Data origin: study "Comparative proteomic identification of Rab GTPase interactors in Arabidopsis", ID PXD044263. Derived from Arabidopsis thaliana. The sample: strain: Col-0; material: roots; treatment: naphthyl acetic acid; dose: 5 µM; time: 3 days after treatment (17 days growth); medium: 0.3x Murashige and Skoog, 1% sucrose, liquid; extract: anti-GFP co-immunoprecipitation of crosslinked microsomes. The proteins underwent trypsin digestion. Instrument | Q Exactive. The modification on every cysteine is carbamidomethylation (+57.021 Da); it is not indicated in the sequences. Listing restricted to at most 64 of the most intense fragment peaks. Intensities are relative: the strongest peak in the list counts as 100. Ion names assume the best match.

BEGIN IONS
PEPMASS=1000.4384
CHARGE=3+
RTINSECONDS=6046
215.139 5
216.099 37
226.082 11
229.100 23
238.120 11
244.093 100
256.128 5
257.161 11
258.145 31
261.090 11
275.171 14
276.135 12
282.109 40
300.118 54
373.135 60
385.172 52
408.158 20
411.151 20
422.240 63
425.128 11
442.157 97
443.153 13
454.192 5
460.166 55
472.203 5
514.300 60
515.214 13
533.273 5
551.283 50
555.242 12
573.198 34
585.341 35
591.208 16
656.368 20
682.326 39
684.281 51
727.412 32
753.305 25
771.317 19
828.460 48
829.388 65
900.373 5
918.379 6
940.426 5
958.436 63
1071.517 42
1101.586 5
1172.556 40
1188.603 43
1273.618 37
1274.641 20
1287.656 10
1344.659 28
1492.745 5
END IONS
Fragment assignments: 215.139 -> internal TL; 216.099 -> a2; 226.082 -> b2-H2O; 229.100 -> internal MP; 238.120 -> internal PSA-H2O; 244.093 -> b2; 256.128 -> internal PSA; 257.161 -> y2-H2O; 258.145 -> y2-NH3; 261.090 -> internal ME; 275.171 -> y2; 276.135 -> internal FQ; 282.109 -> internal PSD-H2O; 300.118 -> internal PSD; 373.135 -> b3; 385.172 -> internal PSAE; 408.158 -> internal EFM; 422.240 -> y3; 442.157 -> b4-H2O; 460.166 -> b4; 472.203 -> internal PSAES; 533.273 -> y4-H2O; 551.283 -> y4; 555.242 -> internal PSDPSA; 573.198 -> b5-H2O; 591.208 -> b5; 682.326 -> y5; 829.388 -> y6; 940.426 -> y7-H2O; 958.436 -> y7; 1071.517 -> y8; 1172.556 -> y9; 1273.618 -> y10; 1344.659 -> y11
Putative IDs: {"NEESMPSDPSAESFFATTLEFMEFQK": 0.99}
Modifications: none; Molecular formula: C132H191N29O47S2; Monoisotopic mass: 2998.2889 Da; Mass error: +1.5 ppm; Bonds covered: 14 of 25; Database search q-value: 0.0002